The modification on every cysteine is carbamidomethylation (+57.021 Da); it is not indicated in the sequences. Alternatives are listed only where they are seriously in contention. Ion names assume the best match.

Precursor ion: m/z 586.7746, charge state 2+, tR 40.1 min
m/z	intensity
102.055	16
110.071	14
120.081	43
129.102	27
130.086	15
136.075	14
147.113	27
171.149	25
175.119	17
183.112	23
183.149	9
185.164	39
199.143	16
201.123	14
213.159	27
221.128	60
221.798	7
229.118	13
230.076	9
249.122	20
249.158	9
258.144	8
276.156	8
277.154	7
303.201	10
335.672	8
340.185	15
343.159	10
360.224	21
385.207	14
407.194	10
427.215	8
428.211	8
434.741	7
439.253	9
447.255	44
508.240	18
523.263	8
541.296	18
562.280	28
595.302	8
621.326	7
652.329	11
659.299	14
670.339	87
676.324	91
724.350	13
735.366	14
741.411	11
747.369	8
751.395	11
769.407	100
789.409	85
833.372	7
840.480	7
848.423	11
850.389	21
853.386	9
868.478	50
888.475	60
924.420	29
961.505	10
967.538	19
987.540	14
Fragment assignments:
175.119	y1 +R
595.302	y4 +FLC
724.350	y5 +E
853.386	y6 +E
924.420	y7 +A
249.122	b2 +TF
221.128	a2
102.055	immonium E
120.081	immonium F
Sequence: TFAEEFLCR [good]
Modifications: only the fixed ones
Formula: C52H77N13O16S
Share of listed intensity explained: 15%
Cleavages seen: 5 of 8
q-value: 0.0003
Neutral mass: 1171.535 Da
Stretches of unproven order: T1-F2, F6-C8
Likely co-fragmented peptide: KDSPLEVVVLNDSGGVK/3 at m/z 585.99, with y1 147.113, y3 303.201, y4 360.224, b4 428.211, y5 447.255, b5 541.296, y6 562.280, b6 670.339, y7 676.324, b7 769.407, y8 789.409, b8 868.478, y9 888.475, b9 967.538, y10 987.540

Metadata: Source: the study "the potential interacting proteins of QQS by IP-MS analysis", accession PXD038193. The sample originates from Arabidopsis thaliana. Conditions of this sample: material: anthers; time: flower stage 12-15; genotype: QQS overexpression (35S:QQS-Flag); extract: anti-FLAG immunoprecipitation. Proteins were cut into peptides with trypsin. The mass spectrometer used was LTQ, with HCD as the fragmentation method.